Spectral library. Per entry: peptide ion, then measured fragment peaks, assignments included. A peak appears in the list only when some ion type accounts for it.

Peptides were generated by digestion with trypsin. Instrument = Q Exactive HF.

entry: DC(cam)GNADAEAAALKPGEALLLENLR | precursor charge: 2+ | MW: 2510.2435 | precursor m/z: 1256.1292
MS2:
175.119|4 = y1
242.186|2 = internal LK
272.124|2 = internal AEA
276.064|5 = b2
332.101|2 = internal C(cam)GN
343.159|2 = internal AEAA
358.135|2 = internal GNAD
402.246|8 = y3
403.139|2 = internal C(cam)GNA
447.127|4 = b4
501.134|4 = b5-NH3
518.164|11 = b5
531.289|4 = y4
615.189|2 = b6-H2O
616.163|3 = b6-NH3
633.194|5 = b6
644.370|6 = y5
676.897|2 = y12(2+)
686.220|2 = b7-H2O
687.199|5 = b7-NH3
704.229|4 = b7
757.456|4 = y6
815.259|2 = b8-H2O
816.247|4 = b8-NH3
833.269|5 = b8
870.551|3 = y7
886.300|3 = b9-H2O
887.281|4 = b9-NH3
904.311|6 = b9
940.040|5 = y18(2+)
941.575|9 = y8
957.339|2 = b10-H2O
958.323|3 = b10-NH3
975.335|5 = b10
1029.366|3 = b11-NH3
1046.378|5 = b11
1127.643|5 = y10
1159.471|2 = b12
1207.672|3 = y11-NH3
1224.692|100 = y11
1247.628|4 = parent-NH3(2+)
1352.788|27 = y12
1465.874|18 = y13
1536.910|16 = y14
1607.943|13 = y15
1678.984|10 = y16
1808.024|5 = y17
1879.079|4 = y18
1994.073|2 = y19
Certainty: confident